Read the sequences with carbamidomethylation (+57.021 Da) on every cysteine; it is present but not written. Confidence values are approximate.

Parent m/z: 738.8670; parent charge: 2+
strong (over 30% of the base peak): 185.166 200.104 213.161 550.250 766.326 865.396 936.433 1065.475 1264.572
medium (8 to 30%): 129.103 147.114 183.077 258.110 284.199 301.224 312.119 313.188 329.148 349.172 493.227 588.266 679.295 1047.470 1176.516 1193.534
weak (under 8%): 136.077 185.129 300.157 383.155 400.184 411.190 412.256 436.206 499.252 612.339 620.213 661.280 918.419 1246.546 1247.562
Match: VLAQEAVSEGGSSDK (99%)
Modified residues: none; Calculated monoisotopic mass: 1475.7104 Da; Share of listed intensity explained: 92%; Bonds covered: 12 of 14; Measured neutral mass: 1475.719 Da
Fragment assignments:
766.33 y8
213.16 b2
185.17 a2
936.43 y10
1065.48 y11
865.40 y9
1264.57 y13
550.25 y6
200.10 int. AQ
679.30 y7
1176.52 y12-NH3
329.15 int. AQE
588.27 y12-H2O++
1193.53 y12
1047.47 y11-H2O
284.20 b3
129.10 y1-H2O
258.11 int. QE
493.23 y5
313.19 int. LAQ
349.17 y3
147.11 y1
436.21 y4
400.18 int. AQEA
185.13 int. LA
661.28 y7-H2O
612.34 b6
300.16 int. EAV
918.42 y10-H2O
412.26 b4

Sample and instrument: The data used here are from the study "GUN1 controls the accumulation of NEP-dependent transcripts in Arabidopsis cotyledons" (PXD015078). Source organism: Arabidopsis thaliana. Conditions of this sample: strain: Col-0; genotype: wild type; material: seedlings (cotyledons); treatment: lincomycin; time: 6 days after sowing; extract: soluble protein fraction. Enzyme: trypsin. Instrument used: Q Exactive.